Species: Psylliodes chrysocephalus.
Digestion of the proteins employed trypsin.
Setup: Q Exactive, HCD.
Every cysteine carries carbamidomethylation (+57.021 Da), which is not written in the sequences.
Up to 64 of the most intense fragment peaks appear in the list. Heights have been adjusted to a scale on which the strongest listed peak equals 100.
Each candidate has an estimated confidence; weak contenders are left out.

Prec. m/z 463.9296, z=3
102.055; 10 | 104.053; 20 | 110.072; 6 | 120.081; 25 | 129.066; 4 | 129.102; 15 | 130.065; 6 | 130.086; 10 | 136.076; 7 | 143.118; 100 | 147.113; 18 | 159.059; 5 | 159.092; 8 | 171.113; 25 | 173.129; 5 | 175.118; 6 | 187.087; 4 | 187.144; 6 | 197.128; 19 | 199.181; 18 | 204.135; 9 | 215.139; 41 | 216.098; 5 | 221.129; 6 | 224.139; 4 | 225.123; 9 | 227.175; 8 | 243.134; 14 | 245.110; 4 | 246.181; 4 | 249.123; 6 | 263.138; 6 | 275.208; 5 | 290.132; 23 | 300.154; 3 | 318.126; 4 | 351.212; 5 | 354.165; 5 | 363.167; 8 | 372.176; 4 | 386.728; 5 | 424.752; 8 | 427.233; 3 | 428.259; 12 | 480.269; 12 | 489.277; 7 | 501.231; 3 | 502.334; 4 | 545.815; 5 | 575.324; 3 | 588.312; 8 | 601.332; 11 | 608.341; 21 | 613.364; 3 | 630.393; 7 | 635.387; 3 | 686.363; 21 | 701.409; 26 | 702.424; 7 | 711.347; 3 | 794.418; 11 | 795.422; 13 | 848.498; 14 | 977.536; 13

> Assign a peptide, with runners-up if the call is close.
GIEIEFAQNLKK 99%

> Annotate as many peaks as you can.
imm(E) = 102.055; imm(F) = 120.081; y1-H2O = 129.102; y1-NH3 = 130.086; a2 = 143.118; y1 = 147.113; b2 = 171.113; y2 = 275.208; b3 = 300.154; internal-EIE-H2O = 354.165; internal-EIE = 372.176; y7^2 = 424.752; y8-H2O^2 = 480.269; y8^2 = 489.277; y4 = 502.334; y9^2 = 545.815; y10-H2O^2 = 601.332; y5-NH3 = 613.364; y5 = 630.393; y7 = 848.498; y8 = 977.536

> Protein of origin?
Transferrin-like domain-containing protein (PSYICH_LOCUS2989, A0A9P0G9J0), residues 634 to 645.

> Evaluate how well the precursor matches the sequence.
By calculation the m/z is 463.9294, which means an error of +0.4 ppm.

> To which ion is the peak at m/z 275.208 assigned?
What appears at m/z 275.208 is y2, namely the last 2 residues (KK), charge 1+.